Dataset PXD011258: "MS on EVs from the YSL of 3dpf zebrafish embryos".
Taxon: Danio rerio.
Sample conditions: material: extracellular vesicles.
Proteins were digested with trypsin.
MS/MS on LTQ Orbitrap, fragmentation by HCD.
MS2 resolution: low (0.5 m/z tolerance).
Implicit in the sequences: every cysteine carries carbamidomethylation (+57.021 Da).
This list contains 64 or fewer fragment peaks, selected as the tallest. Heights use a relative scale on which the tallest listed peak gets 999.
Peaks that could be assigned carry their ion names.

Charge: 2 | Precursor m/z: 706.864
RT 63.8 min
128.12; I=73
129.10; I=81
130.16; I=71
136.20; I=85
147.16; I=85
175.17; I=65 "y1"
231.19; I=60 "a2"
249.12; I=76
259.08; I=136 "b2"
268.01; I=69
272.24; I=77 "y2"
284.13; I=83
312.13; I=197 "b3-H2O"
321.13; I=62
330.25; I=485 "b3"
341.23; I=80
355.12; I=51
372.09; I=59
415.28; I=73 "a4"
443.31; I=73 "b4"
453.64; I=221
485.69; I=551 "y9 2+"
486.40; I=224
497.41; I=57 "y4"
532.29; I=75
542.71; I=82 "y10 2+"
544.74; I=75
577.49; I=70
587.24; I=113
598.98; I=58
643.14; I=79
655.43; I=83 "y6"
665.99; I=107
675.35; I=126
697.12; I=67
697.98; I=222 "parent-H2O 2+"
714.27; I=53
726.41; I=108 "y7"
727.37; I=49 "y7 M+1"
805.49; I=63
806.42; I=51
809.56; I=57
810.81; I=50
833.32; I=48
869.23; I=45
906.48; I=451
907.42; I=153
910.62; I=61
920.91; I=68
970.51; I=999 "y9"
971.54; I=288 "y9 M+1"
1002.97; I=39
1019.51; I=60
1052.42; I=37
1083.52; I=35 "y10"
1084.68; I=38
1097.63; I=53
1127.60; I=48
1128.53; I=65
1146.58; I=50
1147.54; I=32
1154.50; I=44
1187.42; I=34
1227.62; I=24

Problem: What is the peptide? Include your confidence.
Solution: EEAIPM[+15.9949]ATGPKPR
Conf.: 98%
Not ruled out: none

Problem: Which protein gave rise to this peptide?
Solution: Vitellogenin 1 (vtg1, Q1LWN2), residues 749 to 761; number of other genes with the same peptide: 1.

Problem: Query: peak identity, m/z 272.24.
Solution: What appears at m/z 272.24 is y2, namely the last 2 residues (PR), charge 1+.

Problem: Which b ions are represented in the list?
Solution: b2, b3 and b4.